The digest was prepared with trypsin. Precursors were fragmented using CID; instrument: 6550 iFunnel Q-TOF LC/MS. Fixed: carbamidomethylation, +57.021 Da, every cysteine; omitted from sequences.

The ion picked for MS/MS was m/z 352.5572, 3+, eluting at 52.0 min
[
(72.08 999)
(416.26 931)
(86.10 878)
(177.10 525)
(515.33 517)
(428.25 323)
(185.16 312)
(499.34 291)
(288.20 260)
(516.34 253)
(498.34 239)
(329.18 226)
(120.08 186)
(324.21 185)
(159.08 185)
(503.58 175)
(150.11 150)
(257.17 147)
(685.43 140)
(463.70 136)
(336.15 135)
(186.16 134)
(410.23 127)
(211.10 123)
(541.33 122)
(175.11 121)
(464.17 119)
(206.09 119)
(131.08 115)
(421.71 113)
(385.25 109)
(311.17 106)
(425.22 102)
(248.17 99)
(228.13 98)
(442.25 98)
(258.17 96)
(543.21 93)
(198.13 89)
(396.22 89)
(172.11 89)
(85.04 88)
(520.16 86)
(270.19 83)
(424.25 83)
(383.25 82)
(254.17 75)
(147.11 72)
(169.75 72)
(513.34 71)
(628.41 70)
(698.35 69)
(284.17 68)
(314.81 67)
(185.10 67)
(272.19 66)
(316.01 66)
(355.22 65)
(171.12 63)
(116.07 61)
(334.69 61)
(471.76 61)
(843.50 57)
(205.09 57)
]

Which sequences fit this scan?
1. LVSAGIVQIR | high

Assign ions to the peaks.
imm V	72.08
imm L/I	86.10
internal SA	159.08
a2	185.16
y4(2+)	258.17
y2-H2O	270.19
y2	288.20
internal SAGI	329.18
y3	416.26
b5	428.25
y4	515.33
b6	541.33
y5	628.41
y6	685.43
y8	843.50

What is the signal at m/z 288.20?
mz=288.20; ion=y2; description=the last 2 residues (IR), charge 1+

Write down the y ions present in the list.
y2, y3, y4, y5, y6 and y8.